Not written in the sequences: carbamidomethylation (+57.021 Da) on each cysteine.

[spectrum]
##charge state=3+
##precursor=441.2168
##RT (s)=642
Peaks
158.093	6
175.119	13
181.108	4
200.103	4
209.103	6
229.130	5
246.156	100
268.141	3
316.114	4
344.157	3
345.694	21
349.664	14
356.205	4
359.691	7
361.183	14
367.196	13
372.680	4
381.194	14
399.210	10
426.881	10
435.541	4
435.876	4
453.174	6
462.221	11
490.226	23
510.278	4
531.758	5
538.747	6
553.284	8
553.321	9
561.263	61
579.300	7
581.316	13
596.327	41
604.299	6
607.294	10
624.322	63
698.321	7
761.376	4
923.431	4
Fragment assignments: 175.12 y1, 246.16 y2, 361.18 y3, 490.23 y4, 561.26 y5, 698.32 y6, 349.66 y6++, 923.43 y9, 462.22 y9++, 604.30 y11++, 399.21 b3, 553.28 b5, 624.32 b6, 761.38 b7, 381.19 b7++, 538.75 b10++, 158.09 y1-NH3, 229.13 y2-NH3, 344.16 y3-NH3, 531.76 y10-NH3++, 268.14 b5-H2O++, 607.29 b6-NH3, 372.68 b7-NH3++, 596.33 a6, 435.54 p-NH3+++, 181.11 internal AH-CO, 209.10 internal AH, 316.11 internal AED, 453.17 internal HAED, 435.88 p-NH3+++ 13C
Best match: [Carbamyl]-AQRPGAHAEDAR
Match probability: 99%
Elemental formula: C52H84N22O19 | Monoisotopic mass: 1320.6283 Da | Error: +0.2 ppm | Explained intensity: 84% | Protein match: Tyrosine-protein phosphatase non-receptor type 18 (PTPN18, Q99952) | Location: 396-407 | Taxon: Homo sapiens | Stretches of unproven order: Q2-R3, P4-G5

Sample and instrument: The sample derives from Homo sapiens. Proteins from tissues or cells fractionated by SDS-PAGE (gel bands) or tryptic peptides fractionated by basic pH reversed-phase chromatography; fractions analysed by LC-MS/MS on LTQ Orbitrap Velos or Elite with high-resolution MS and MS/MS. Sample details: clinical group: histologically normal; time: adult; material: monocytes; extract: basic reversed-phase peptide fractionation; method: basic reversed-phase fractionation, LTQ Orbitrap Elite; fraction: 02. Protein cleavage by trypsin. Acquired with HCD fragmentation.